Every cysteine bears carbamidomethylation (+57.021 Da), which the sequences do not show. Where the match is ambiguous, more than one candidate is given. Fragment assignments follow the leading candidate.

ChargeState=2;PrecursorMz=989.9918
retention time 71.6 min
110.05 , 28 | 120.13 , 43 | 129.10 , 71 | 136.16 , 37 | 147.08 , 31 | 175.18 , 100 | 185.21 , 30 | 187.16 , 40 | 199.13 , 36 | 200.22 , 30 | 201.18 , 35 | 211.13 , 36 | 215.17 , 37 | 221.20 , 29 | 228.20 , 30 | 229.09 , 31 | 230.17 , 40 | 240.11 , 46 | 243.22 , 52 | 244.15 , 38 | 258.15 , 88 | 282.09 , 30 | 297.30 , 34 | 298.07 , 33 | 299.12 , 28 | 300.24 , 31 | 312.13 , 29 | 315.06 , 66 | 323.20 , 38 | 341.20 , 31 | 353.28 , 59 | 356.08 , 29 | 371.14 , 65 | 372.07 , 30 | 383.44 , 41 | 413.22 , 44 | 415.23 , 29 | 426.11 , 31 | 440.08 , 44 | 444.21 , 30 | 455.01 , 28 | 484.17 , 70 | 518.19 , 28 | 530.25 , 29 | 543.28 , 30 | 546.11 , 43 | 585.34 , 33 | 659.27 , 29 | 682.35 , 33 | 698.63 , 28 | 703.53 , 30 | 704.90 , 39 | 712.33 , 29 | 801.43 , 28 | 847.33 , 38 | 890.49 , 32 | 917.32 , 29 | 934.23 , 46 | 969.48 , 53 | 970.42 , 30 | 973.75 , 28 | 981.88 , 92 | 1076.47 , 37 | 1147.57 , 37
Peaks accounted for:
y1 +K	147.08
y5	546.11
y6 +L	659.27
y17++	890.49
b3 +QAD	315.06
b9	934.23
y7-H2O	712.33
b9-NH3	917.32
imm. Y	136.16
Rank 1: QADYANEAALTTALQGVDK [0.90]
Explained intensity: 14%
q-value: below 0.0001
Observed mass: 1977.969 Da

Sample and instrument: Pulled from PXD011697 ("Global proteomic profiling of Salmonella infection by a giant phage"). The sample material stems from Salmonella phage SPN3US. Experimental condition: material: cells; medium: M9CA medium with glucose. The sample was digested using trypsin. Instrument for these spectra: Orbitrap Fusion Lumos. MS2 resolution: low (0.5 m/z tolerance).